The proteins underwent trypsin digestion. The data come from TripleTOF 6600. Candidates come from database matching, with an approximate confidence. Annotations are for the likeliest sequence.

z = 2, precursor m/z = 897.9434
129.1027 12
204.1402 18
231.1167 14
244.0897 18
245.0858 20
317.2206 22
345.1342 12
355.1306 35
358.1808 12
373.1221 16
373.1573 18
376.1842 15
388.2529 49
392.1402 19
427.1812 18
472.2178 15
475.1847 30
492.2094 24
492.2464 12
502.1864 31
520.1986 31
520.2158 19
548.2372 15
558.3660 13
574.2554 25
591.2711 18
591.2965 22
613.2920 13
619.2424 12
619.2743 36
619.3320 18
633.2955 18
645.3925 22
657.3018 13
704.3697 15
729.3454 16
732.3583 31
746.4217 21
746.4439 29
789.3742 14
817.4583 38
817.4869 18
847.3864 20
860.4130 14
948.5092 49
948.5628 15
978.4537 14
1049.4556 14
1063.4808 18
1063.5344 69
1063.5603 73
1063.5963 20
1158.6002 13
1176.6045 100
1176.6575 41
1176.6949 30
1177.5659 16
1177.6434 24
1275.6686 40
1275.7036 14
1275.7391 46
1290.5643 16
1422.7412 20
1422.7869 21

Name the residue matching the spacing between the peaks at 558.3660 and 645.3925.
They sit 87.0265 apart, and that matches serine (S) (residue mass 87.0320).

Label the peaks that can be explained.
317.2206 y3 | 388.2529 y4 | 558.3660 y6 | 645.3925 y7 | 746.4439 y8 | 817.4869 y9 | 948.5092 y10 | 1063.5344 y11 | 1275.7036 y13 | 1422.7869 y14 | 244.0897 b3 | 520.1986 b5 | 619.2743 b6 | 732.3583 b7 | 847.3864 b8 | 1049.4556 b10 | 129.1027 y1-18 | 1158.6002 y12-18 | 355.1306 b4-18 | 502.1864 b5-18 | 1290.5643 b13-18 | 492.2094 a5

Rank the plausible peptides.
AGDEFVLDMATSAVALGK 99%

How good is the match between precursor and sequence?
theoretical_mz=897.9508; error=-8.2 ppm.

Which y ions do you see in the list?
y3, y4, y6, y7, y8, y9, y10, y11, y13 and y14.

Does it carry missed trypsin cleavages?
None were missed.